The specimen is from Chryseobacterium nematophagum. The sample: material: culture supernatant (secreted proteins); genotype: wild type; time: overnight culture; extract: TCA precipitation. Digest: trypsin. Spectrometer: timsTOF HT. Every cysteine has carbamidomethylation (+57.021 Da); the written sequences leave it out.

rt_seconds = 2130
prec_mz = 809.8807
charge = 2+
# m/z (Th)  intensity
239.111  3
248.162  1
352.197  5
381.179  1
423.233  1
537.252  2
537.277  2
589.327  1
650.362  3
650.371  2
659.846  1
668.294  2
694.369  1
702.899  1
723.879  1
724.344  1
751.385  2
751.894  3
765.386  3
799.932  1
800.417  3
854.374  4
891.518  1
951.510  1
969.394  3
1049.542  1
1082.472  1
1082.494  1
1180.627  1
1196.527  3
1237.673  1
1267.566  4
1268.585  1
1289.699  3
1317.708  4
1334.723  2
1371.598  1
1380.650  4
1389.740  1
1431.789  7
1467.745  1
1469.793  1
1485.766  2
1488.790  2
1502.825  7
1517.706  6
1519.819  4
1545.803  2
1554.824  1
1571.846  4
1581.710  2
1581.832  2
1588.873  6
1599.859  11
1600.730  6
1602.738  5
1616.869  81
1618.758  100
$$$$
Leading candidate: THIANLDWMSSDTK (high)
PTMs: none
Formula: C69H107N19O24S
Order not fixed by the main ion series: S10-D12, T13-K14
Annotation: 1618.758 is p | 1517.706 is y13 | 352.197 is b3 | 1267.566 is y11 | 854.374 is y7 | 1380.650 is y12 | 239.111 is b2 | 650.362 is b6 | 765.386 is b7 | 969.394 is y8 | 1196.527 is y10 | 537.252 is y5 | 537.277 is b5 | 668.294 is y6 | 423.233 is b4 | 1371.598 is b12 | 1082.494 is b9 | 1082.472 is y9 | 248.162 is y2